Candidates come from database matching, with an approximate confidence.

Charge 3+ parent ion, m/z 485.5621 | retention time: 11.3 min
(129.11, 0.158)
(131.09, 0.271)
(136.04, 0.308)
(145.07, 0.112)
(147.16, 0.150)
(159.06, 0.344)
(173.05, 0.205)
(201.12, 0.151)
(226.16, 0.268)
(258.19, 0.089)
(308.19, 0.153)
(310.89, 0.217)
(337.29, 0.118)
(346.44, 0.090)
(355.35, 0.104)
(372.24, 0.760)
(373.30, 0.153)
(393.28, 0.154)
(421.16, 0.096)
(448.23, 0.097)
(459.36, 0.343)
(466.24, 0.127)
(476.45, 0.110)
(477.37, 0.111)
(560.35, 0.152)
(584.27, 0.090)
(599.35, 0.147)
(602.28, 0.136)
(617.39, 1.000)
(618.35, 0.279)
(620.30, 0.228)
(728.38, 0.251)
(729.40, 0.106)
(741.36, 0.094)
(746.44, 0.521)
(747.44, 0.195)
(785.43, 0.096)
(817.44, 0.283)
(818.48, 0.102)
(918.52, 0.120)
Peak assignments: 617.39 -> y6, 372.24 -> y3, 746.44 -> y7, 159.06 -> b2, 459.36 -> y4, 136.04 -> immonium Y, 817.44 -> y8, 618.35 -> y6 isotope, 131.09 -> a2, 728.38 -> y7-H2O, 620.30 -> b7-H2O, 310.89 -> b7-H2O²⁺, 747.44 -> y7 isotope, 129.11 -> y1-H2O, 373.30 -> y3 isotope, 560.35 -> y5, 147.16 -> y1, 599.35 -> y6-H2O, 466.24 -> b5, 918.52 -> y9, 729.40 -> y7-H2O isotope, 355.35 -> b8²⁺, 818.48 -> y8 isotope, 448.23 -> b5-H2O or b10²⁺, 346.44 -> b8-H2O²⁺, 258.19 -> y2-NH3
Candidate: ASSGYATAEGTSPQK [0.99]
Molecular formula: C60H95N17O25 | Monoisotopic mass: 1453.6685 Da | Share of listed intensity explained: 78% | Cleavages seen: 10 of 14 | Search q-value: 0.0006 | From protein: Glucanase (cel9P, Q0PRM9) | Protein's organism: Ruminiclostridium cellulolyticum | Measured neutral mass: 1453.664 Da | Residues the ladder does not order: A1-S2, S3-Y5, P13-Q14

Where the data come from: Sample conditions: organism: Ruminiclostridium cellulolyticum + Desulfovibrio vulgaris + Methanospirillum hungatei + Methanosaeta concilii; strain: H10 + Hildenborough + JF-1 + GP6; material: cells (quad-culture cell pellet); medium: modified VM medium with 10 g/L cellulose. Protease: trypsin. Instrument = LTQ Orbitrap Elite; fragmentation = HCD. Fragment tolerance: 0.5 m/z.